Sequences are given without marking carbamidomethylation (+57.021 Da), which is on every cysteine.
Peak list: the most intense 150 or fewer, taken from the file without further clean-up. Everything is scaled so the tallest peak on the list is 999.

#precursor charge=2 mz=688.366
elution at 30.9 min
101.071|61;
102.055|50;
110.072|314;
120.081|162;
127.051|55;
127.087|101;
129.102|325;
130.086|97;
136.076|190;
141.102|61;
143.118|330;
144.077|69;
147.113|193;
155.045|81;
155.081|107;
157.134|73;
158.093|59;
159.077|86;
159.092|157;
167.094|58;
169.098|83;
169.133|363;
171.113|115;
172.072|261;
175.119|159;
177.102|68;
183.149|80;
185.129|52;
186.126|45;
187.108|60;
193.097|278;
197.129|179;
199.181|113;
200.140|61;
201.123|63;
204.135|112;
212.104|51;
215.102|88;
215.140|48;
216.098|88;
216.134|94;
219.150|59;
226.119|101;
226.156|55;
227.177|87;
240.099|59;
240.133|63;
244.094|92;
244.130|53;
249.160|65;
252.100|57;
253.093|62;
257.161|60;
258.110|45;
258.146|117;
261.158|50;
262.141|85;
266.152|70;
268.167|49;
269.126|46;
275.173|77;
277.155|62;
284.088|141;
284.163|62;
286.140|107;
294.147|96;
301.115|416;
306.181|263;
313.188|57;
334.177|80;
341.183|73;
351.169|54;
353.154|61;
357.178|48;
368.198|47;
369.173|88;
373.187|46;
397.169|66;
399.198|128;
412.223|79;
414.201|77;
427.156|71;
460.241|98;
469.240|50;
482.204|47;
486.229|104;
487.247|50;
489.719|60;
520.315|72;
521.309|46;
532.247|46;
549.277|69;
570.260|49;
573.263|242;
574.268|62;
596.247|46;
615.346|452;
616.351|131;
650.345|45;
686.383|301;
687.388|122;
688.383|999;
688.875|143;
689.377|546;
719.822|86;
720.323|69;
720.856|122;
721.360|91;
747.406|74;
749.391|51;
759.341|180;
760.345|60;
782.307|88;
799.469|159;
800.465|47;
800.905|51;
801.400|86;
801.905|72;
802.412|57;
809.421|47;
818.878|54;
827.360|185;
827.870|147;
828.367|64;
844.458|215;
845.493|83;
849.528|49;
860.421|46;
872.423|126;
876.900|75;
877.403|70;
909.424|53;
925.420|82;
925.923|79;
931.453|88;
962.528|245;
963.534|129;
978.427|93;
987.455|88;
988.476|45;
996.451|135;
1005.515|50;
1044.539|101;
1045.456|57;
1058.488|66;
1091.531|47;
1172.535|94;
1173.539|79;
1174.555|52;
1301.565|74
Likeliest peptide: GNEIYIAPSGVQK - 0.99
Bonds covered: 8 of 12
Measured neutral mass: 1374.717 Da
Stretches of unproven order: G1-N2, P8-V11
Peaks accounted for: 147.113 -> y1 | 275.173 -> y2 | 615.346 -> y6 | 686.383 -> y7 | 799.469 -> y8 | 962.528 -> y9 | 172.072 -> b2 | 301.115 -> b3 | 414.201 -> b4 | 129.102 -> y1-H2O | 130.086 -> y1-NH3 | 257.161 -> y2-H2O | 258.146 -> y2-NH3 | 155.045 -> b2-NH3 | 284.088 -> b3-NH3 | 397.169 -> b4-NH3 | 144.077 -> a2 | 226.119 -> int SGV-H2O | 244.130 -> int SGV | 341.183 -> int PSGV | 357.178 -> int NEI | 469.240 -> int PSGVQ | 101.071 -> imm(Q) | 102.055 -> imm(E) | 136.076 -> imm(Y) | 616.351 -> y6 isotope | 687.388 -> y7 isotope | 800.465 -> y8 isotope | 963.534 -> y9 isotope

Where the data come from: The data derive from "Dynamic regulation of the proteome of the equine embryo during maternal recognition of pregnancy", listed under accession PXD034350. Sample from Equus caballus. Experimental condition: material: embryo (conceptus). Proteolysis was carried out with trypsin. The measurements used Q Exactive HF as the mass spectrometer and HCD for fragmentation.